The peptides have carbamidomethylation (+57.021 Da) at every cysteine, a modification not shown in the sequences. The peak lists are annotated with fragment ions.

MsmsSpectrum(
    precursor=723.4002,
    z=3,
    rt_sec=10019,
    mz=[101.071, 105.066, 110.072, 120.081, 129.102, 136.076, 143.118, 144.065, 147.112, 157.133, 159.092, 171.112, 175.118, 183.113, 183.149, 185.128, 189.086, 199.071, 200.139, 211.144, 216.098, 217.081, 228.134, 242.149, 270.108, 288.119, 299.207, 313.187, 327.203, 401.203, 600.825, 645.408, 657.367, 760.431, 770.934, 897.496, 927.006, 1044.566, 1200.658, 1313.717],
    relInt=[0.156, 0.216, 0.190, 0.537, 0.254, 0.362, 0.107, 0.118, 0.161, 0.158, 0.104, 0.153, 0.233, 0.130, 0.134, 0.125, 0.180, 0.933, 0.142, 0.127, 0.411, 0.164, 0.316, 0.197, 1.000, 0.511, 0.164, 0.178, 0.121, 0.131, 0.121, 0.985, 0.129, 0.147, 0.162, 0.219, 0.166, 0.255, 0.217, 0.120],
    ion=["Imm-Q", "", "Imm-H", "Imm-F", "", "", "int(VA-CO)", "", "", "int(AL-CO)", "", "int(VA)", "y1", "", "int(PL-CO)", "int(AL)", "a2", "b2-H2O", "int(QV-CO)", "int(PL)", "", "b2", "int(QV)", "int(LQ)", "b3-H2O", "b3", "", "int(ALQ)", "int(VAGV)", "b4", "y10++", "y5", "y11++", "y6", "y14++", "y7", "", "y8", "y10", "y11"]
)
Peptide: DTALQVAGVIGVFHDPLFLR, very high, 99%
Modified residues: none | Theoretical neutral mass: 2167.1790 Da | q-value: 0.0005 | Observed mass: 2167.179 Da | Order not fixed by the main ion series: D1-T2, Q5-V6, A7-V9, G11-V12, P16-L19

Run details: The protease here was trypsin. Spectra were acquired by HCD fragmentation; the instrument was Q Exactive.